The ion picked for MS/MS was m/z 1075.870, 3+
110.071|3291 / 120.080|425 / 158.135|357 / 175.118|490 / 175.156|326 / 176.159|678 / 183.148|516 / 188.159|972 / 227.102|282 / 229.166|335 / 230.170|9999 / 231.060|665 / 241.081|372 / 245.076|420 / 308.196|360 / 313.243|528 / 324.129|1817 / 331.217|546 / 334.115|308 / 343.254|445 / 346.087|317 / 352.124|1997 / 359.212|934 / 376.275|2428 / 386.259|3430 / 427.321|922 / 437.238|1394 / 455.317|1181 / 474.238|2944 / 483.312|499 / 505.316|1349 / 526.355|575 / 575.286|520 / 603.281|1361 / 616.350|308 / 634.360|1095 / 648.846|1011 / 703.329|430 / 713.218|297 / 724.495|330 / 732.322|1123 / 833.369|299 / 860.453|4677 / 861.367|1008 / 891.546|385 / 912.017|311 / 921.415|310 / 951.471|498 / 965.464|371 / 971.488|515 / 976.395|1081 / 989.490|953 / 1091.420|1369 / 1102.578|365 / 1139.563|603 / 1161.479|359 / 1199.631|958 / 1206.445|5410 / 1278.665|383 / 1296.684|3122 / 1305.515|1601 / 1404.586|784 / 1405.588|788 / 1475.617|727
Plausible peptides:
#1 (tmt)-EDEEEDDDVVAPK(tmt)PPIEPEEEK(tmt) (prob. 90%)
Modified residues: a TMT 6/10/11-plex tag on the N-terminus, a TMT 6/10/11-plex tag on K13 and a TMT 6/10/11-plex tag on K22 | Matched intensity: 73% | Protein's organism: Homo sapiens
Marked peaks:
110.071|3291 "?" / 120.080|425 "?" / 158.135|357 "?" / 175.118|490 "?" / 175.156|326 "?" / 176.159|678 "?" / 183.148|516 "?" / 188.159|972 "?" / 227.102|282 "internal-EP" / 229.166|335 "?" / 230.170|9999 "intact tag" / 231.060|665 "internal-DD" / 241.081|372 "?" / 245.076|420 "internal-DE" / 308.196|360 "internal-PPI" / 313.243|528 "?" / 324.129|1817 "?" / 331.217|546 "a1" / 334.115|308 "?" / 343.254|445 "?" / 346.087|317 "internal-DDD" / 352.124|1997 "?" / 359.212|934 "b1" / 376.275|2428 "y1" / 386.259|3430 "?" / 427.321|922 "internal-PK(tmt)-CO" / 437.238|1394 "internal-PPIE" / 455.317|1181 "internal-PK(tmt)" / 474.238|2944 "b2" / 483.312|499 "?" / 505.316|1349 "y2" / 526.355|575 "internal-APK(tmt)" / 575.286|520 "a3" / 603.281|1361 "b3" / 616.350|308 "y3-H2O" / 634.360|1095 "y3" / 648.846|1011 "y9++" / 703.329|430 "?" / 713.218|297 "?" / 724.495|330 "?" / 732.322|1123 "b4" / 833.369|299 "a5" / 860.453|4677 "y5" / 861.367|1008 "b5" / 891.546|385 "internal-PK(tmt)PPIE" / 912.017|311 "?" / 921.415|310 "?" / 951.471|498 "?" / 965.464|371 "b13++" / 971.488|515 "y6-H2O" / 976.395|1081 "b6" / 989.490|953 "y6" / 1091.420|1369 "b7" / 1102.578|365 "y7" / 1139.563|603 "?" / 1161.479|359 "?" / 1199.631|958 "y8" / 1206.445|5410 "b8" / 1278.665|383 "y9-H2O" / 1296.684|3122 "y9" / 1305.515|1601 "b9" / 1404.586|784 "b10" / 1405.588|788 "b10 M+1" / 1475.617|727 "b11"

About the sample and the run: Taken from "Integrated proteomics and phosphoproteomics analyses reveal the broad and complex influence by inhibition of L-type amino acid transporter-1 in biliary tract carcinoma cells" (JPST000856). Organism: Homo sapiens. The sample: strain: KKU-213; material: biliary tract cancer cells; extract: whole proteome. Protein cleavage by trypsin. MS used: Q Exactive.